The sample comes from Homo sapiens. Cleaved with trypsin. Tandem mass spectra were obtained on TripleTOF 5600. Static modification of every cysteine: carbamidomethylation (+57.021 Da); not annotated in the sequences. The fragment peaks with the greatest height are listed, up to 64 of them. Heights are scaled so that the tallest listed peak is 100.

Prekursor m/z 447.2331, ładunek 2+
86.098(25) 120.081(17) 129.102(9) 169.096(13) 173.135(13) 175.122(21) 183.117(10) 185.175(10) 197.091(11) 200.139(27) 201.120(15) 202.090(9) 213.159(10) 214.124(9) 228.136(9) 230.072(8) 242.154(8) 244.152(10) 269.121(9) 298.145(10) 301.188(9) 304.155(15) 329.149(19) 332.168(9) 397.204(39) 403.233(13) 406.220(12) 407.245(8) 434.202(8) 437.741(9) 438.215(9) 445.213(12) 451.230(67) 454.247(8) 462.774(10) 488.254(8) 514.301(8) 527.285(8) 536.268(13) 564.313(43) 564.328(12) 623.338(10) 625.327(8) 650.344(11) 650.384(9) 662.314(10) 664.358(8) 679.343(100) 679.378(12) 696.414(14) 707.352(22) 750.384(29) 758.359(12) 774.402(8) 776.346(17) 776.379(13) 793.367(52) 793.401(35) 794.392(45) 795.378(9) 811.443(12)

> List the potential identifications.
VTEIFER
ID confidence: 99%
Next best: none found

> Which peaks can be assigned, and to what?
175.122 y1 +R, 304.155 y2 +E, 451.230 y3 +F, 564.313 y4 +I, 794.392 y6 +TE, 201.120 b2 +VT, 434.202 y3-NH3, 776.379 y6-H2O, 86.098 Imm-L/I, 120.081 Imm-F

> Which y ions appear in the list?
y1, y2, y3, y4 and y6.

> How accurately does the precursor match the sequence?
The deviation from the calculated m/z of 447.2400 is -15.4 ppm.

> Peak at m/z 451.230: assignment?
m/z: 451.230 | Ion: y3 | Description: the last 3 residues (FER), charge 1+

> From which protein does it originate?
TBC1 domain family member 22A (TBC1D22A, Q8WUA7), residues 298 to 304.